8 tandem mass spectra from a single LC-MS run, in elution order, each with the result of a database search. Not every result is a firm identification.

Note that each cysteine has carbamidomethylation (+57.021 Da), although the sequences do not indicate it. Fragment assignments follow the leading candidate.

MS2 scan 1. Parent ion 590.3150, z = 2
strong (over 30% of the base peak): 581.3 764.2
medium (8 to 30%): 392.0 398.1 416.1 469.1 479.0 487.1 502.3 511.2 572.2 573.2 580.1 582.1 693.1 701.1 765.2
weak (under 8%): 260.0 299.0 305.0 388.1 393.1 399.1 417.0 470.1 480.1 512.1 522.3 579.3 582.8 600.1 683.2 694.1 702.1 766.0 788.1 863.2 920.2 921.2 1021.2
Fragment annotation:
mz,ion
260.0,b3
299.0,b4-H2O
305.0,y3
388.1,a5
392.0,y4
393.1,y4 13C
398.1,b5-H2O
399.1,b5-H2O 13C
416.1,b5
417.0,b5 13C
469.1,b6-H2O
479.0,y5
480.1,y5 13C
487.1,b6
502.3,y11-H2O(2+)
511.2,y11(2+)
572.2,a7
580.1,y6
581.3,parent-H2O(2+)
600.1,b7
683.2,b8-H2O
693.1,y7
694.1,y7 13C
701.1,b8
702.1,b8 13C
764.2,y8
765.2,y8 13C
788.1,b9
863.2,y9
1021.2,y11
Top hit: SATGVAITSSGTK (almost certain)
Mods: none; Share of listed intensity explained: 86%

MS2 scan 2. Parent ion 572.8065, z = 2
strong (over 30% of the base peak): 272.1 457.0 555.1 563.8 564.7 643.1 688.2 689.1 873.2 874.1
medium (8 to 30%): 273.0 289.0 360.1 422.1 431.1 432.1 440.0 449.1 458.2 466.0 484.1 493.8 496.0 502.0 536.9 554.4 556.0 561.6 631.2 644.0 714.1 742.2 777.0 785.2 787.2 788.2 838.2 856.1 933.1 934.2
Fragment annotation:
mz,ion
289.0,y3
360.1,y4
431.1,y5
440.0,b5-NH3
457.0,b5
563.8,parent-H2O(2+)
631.2,y7
688.2,y8
689.1,y8 13C
714.1,b8
785.2,b9
787.2,y9
Top hit: GATQVGSIAAGGR (about even); alternatively GTAQVGSIAAGGR (less likely)

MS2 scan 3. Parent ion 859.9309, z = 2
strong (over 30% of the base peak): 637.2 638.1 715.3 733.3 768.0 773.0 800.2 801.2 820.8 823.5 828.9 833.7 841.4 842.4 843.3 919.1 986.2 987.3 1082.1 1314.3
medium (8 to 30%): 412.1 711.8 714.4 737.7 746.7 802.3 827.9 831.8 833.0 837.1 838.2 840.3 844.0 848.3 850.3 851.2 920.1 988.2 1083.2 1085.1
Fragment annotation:
mz,ion
412.1,y4
637.2,y6
638.1,y6 13C
733.3,b8
768.0,y14(2+)
800.2,y7
801.2,y7 13C
919.1,b9
986.2,y8
987.3,y8 13C
1082.1,b10
1083.2,b10 13C
1085.1,y9
1314.3,y12
Top hit: IAGYGGDVWYPQPAPK (highly likely)
Mods: none; Share of listed intensity explained: 46%

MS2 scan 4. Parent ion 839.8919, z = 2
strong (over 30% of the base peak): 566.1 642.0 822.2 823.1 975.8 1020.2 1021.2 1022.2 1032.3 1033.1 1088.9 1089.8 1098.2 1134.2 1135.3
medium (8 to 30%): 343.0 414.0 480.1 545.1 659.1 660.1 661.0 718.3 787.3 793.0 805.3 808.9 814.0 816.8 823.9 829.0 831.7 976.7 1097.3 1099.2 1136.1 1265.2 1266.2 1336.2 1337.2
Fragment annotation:
mz,ion
343.0,b3
414.0,b4
480.1,y4
545.1,b5
642.0,b6-NH3
659.1,b6
718.3,y13(2+)
1020.2,y9
1021.2,y9 13C
1134.2,y10
1135.3,y10 13C
1265.2,y11
1266.2,y11 13C
1336.2,y12
Top hit: N[+0.9840]QVAMNPENTVFDAK (about even); alternatively NQ[+0.9840]VAMNPENTVFDAK (less likely)

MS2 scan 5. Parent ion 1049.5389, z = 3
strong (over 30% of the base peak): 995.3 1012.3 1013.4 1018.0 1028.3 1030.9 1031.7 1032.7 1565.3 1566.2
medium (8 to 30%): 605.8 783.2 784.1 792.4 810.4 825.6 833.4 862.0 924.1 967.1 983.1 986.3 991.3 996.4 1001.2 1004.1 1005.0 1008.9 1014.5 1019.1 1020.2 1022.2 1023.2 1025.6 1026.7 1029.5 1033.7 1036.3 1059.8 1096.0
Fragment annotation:
mz,ion
605.8,y13(2+)
810.4,y18(2+)
862.0,b19(2+)
924.1,b21-H2O(2+)
967.1,y23(2+)
995.3,y24(2+)
1022.2,y25-H2O(2+)
1025.6,y11-NH3
1026.7,y11-NH3 13C
1028.3,b9
1030.9,y25(2+)
1059.8,y26(2+)
Top hit: NVEDLIMNVGAGGGGAAPVAAAPAGAAAPAAEEKK via the M+1 peak (about even)

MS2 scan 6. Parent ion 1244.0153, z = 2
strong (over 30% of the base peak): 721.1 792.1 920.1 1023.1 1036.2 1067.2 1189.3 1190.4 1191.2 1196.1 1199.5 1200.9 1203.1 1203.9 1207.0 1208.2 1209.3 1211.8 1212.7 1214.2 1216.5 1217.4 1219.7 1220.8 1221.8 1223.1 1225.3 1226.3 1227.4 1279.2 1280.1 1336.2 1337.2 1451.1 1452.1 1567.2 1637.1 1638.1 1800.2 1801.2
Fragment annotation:
mz,ion
721.1,y7
792.1,y8
920.1,y10
1036.2,b9
1067.2,y11
1191.2,b11-NH3
1208.2,b11
1279.2,y13
1280.1,y13 13C
1336.2,y14
1337.2,y14 13C
1451.1,y15
1452.1,y15 13C
1637.1,y17
1638.1,y17 13C
1800.2,y18
1801.2,y18 13C
Top hit: DLVDIMYGEN[+0.9840]GPDFGAASDGDGDR (more likely than not)

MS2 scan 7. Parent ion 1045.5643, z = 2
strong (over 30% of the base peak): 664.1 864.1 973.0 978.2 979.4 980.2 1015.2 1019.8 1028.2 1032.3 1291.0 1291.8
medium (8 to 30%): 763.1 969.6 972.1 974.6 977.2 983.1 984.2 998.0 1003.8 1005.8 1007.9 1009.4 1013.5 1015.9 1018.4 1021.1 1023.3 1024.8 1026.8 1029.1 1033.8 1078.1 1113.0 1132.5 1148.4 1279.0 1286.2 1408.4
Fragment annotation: nothing assigned
Top hit: unknown

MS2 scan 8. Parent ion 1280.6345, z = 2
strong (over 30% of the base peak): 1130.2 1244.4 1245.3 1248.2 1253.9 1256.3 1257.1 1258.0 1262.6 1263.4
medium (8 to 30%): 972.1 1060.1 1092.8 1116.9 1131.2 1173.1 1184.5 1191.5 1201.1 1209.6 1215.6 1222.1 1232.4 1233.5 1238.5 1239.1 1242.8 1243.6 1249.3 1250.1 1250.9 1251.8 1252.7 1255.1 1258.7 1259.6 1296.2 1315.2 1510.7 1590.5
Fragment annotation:
mz,ion
1244.4,y12 or b14
1315.2,b15 or y13
Top hit: SSAGGGGGWFHAATALRVTGEDGRGGK via the M+1 peak (about even); alternatively YSGVTYADLFQLASATAIEEAGGPK via the M+1 peak (less likely); alternatively YYSSNWRTWAAVNIQMAWRR via the M+1 peak (less likely)

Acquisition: Protease used: trypsin. Fragmented using CID. MS2 resolution: low (0.5 m/z tolerance).